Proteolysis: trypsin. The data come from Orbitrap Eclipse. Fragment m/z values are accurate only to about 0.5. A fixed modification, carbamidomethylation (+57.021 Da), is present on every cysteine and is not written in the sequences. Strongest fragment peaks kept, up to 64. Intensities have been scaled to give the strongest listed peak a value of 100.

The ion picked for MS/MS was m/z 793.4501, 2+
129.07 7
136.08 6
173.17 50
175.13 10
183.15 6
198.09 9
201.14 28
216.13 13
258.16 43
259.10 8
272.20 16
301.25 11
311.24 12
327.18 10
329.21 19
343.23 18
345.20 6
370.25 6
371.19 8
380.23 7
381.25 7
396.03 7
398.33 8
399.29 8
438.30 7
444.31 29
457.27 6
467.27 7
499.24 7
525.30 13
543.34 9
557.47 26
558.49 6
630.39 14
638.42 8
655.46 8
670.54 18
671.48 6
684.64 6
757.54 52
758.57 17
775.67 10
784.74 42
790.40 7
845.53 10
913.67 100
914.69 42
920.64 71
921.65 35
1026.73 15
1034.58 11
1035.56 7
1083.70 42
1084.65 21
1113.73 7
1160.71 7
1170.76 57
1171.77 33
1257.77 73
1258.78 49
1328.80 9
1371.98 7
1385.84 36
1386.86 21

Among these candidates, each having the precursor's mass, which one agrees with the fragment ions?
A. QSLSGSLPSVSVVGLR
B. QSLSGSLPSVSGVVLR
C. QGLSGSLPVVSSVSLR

Best fit: A
The number of matched b and y ions is 14 for A, 12 for B and 1 for C.

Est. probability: 99%
Labelled peaks:
  913.67 y9
  1257.77 y13
  1170.76 y12
  1258.78 y13 iso1
  784.74 prec-H2O^2+
  914.69 y9 iso1
  1171.77 y12 iso1
  444.31 y4
  557.47 y11^2+
  329.21 b3
  1026.73 y10
  630.39 y6
  216.13 b2
  311.24 b3-H2O
  301.25 a3
  175.13 y1
  327.18 y3-H2O
  543.34 b6-NH3 or y5
  198.09 b2-H2O
  399.29 b4-NH3
  398.33 b4-H2O
  655.46 b7-H2O
  1113.73 y11
  345.20 y3
  457.27 y9^2+